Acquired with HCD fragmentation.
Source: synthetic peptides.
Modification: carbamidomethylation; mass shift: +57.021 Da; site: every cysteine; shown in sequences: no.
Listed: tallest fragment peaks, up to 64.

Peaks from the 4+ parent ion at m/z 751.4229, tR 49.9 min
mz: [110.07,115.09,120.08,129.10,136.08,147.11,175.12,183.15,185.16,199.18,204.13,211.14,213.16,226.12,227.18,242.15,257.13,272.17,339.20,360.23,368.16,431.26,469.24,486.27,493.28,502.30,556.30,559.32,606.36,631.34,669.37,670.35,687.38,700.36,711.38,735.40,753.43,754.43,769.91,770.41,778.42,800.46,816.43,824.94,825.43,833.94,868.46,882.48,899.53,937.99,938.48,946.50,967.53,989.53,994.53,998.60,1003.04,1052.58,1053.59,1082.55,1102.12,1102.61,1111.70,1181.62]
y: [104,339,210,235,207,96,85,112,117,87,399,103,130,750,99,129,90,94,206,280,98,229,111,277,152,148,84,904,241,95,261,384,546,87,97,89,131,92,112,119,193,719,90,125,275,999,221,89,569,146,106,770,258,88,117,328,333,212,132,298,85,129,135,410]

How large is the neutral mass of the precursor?
By the relation M = (m/z − 1.00728) × 4, M is 3001.662 Da.

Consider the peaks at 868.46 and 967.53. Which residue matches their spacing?
The gap comes to 99.07. The residue that fits is valine (V), residue mass 99.07.

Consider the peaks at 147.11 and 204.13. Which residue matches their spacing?
Between the peaks lies a gap of 57.02, matching glycine (G), for which the residue mass is 57.02.

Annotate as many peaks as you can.
147.11 = y1; 204.13 = y2; 360.23 = y4; 431.26 = y5; 502.30 = y6; 559.32 = y7; 687.38 = y8; 800.46 = y9; 899.53 = y10; 998.60 = y11; 227.18 = b2; 493.28 = b4; 606.36 = b5; 753.43 = b6; 868.46 = b7; 967.53 = b8; 1082.55 = b9; 1181.62 = b10; 769.91 = b14^2+; 833.94 = b15^2+; 556.30 = b15^3+; 882.48 = b16^2+; 946.50 = b17^2+; 631.34 = b17^3+; 1003.04 = b18^2+; 1052.58 = b19^2+; 1102.12 = b20^2+; 129.10 = y1-H2O; 670.35 = y8-NH3; 824.94 = b15-H2O^2+; 825.43 = b15-NH3^2+; 937.99 = b17-NH3^2+; 994.53 = b18-NH3^2+; 199.18 = a2; 185.16 = int IV-CO; 213.16 = int IV; 226.12 = int QP; 242.15 = int QI; 257.13 = int GAQ; 339.20 = int PQI; 110.07 = imm. H; 120.08 = imm. F; 770.41 = b14^2+ isotope; 1102.61 = b20^2+ isotope

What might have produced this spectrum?
LLEHLFDVDVKTGAQPQIVVLQGAAGVGK 0.99

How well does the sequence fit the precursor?
Calculation gives m/z 751.4223, hence an error of +0.8 ppm.

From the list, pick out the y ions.
y1, y2, y4, y5, y6, y7, y8, y9, y10 and y11.

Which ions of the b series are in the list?
b2, b4, b5, b6, b7, b8, b9, b10, b14, b15, b16, b17, b18, b19 and b20.

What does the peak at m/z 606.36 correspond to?
The peak at m/z 606.36 belongs to b5, i.e. the first 5 residues (LLEHL), charge 1+.